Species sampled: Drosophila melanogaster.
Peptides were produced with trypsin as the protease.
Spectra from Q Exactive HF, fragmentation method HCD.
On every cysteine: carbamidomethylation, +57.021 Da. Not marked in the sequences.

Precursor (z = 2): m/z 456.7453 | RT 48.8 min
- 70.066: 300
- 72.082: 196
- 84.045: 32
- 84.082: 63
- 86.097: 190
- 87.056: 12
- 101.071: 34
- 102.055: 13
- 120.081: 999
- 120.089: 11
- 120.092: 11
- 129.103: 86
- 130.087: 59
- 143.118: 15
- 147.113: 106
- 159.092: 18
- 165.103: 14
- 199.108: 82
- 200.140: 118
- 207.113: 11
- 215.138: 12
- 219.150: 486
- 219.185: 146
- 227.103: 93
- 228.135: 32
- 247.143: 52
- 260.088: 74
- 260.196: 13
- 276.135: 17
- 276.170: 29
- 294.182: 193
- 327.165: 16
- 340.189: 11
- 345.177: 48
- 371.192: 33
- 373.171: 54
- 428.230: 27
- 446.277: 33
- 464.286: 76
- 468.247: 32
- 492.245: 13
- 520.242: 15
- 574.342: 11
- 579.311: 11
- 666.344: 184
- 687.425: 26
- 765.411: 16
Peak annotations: {"147.113": "y1 +K", "294.182": "y2 +F", "464.286": "y4 +GI", "579.311": "y5 +D", "666.344": "y6 +S", "765.411": "y7 +V", "247.143": "b2 +FV", "129.103": "y1-H2O", "130.087": "y1-NH3", "276.170": "y2-H2O", "446.277": "y4-H2O", "219.150": "a2", "260.088": "int(SDG)", "373.171": "int(SDGI)", "72.082": "immonium V", "84.082": "immonium K-NH3", "86.097": "immonium L/I", "120.081": "immonium F"}
Proposed peptide: FVSDGIFK, 99%
Elemental formula: C44H65N9O12; Theoretical neutral mass: 911.4753 Da; Error: +0.9 ppm; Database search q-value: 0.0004; Measured neutral mass: 911.476 Da